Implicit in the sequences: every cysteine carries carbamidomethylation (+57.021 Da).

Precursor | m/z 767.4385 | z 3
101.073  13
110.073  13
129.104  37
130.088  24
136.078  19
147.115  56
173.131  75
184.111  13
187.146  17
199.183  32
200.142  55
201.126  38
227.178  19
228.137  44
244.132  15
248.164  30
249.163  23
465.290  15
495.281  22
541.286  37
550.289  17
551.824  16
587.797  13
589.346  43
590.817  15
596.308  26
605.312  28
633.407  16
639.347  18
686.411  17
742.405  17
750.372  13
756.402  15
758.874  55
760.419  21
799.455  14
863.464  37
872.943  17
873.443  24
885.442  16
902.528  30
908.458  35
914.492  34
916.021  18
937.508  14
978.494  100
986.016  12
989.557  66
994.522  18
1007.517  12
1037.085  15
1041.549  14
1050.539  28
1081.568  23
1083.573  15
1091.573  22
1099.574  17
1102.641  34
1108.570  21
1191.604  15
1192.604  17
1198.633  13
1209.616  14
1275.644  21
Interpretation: NLDKAVDELTVISGQKPMITK (very likely, 90%)
Mods: none
Chemical formula: C100H174N26O33S
Monoisotopic mass: 2299.2457 Da
Cleavages seen: 10 of 20
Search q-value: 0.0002
Stretches of unproven order: N1-L2, D3-D7, L9-T10, G14-K16, P17-I19
Fragment ions: 101.073 imm. Q | 129.104 y1-H2O | 130.088 y1-NH3 | 147.115 y1 | 200.142 a2 | 228.137 b2 | 248.164 y2 | 495.281 y9^2 | 541.286 b10-H2O^2 | 550.289 b10^2 | 551.824 y10^2 | 589.346 y5 | 590.817 b11-H2O^2 | 756.402 b7 | 885.442 b8 | 902.528 y8 | 989.557 y9 | 1037.085 y19^2 | 1081.568 b10-H2O | 1099.574 b10 | 1102.641 y10

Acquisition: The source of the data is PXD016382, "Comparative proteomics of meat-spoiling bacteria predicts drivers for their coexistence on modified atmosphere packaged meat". Sample conditions: material: bacterial cells; medium: meat simulation medium; time: exponential growth phase. enzyme=trypsin. The instrument in this experiment was Q Exactive HF-X; ions were fragmented by HCD.